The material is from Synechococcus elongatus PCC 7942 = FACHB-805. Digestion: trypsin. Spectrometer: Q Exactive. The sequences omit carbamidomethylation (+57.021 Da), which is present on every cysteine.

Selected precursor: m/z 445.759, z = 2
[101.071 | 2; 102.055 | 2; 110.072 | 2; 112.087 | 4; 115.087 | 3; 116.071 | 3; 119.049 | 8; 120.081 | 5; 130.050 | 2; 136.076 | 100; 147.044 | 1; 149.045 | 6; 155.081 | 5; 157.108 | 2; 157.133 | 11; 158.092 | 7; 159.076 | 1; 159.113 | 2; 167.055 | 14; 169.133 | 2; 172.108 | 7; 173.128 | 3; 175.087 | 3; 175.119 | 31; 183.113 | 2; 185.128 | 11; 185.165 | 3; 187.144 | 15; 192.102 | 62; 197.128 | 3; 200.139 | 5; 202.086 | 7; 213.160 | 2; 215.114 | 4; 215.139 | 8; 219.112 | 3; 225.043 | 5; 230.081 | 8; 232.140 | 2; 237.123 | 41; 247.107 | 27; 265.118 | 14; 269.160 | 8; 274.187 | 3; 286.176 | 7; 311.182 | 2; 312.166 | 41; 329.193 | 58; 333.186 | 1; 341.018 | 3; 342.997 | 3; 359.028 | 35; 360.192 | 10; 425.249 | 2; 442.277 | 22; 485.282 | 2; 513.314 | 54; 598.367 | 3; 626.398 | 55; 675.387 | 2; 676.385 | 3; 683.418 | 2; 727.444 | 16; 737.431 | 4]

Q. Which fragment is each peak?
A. 112.087: immonium R-NH3, 136.076: immonium Y, 155.081: int. PG, 157.108: y1-H2O, 157.133: int. LA-CO, 158.092: y1-NH3, 175.119: y1, 185.128: int. LA, 187.144: int. TL-CO, 197.128: int. TL-H2O, 215.114: y2-NH3, 215.139: int. TL, 232.140: y2, 237.123: a2, 247.107: b2-H2O, 265.118: b2, 286.176: int. TLA, 311.182: y3-H2O, 312.166: y3-NH3, 329.193: y3, 360.192: b3-H2O, 425.249: y4-NH3, 442.277: y4, 513.314: y5, 626.398: y6, 727.444: y7

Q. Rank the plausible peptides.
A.
* YTLAIPGR	confident

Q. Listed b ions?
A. b2.

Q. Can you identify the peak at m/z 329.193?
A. The peak at m/z 329.193 is the ion y3, which here means the last 3 residues (PGR), charge 1+.

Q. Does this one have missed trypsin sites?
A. None present.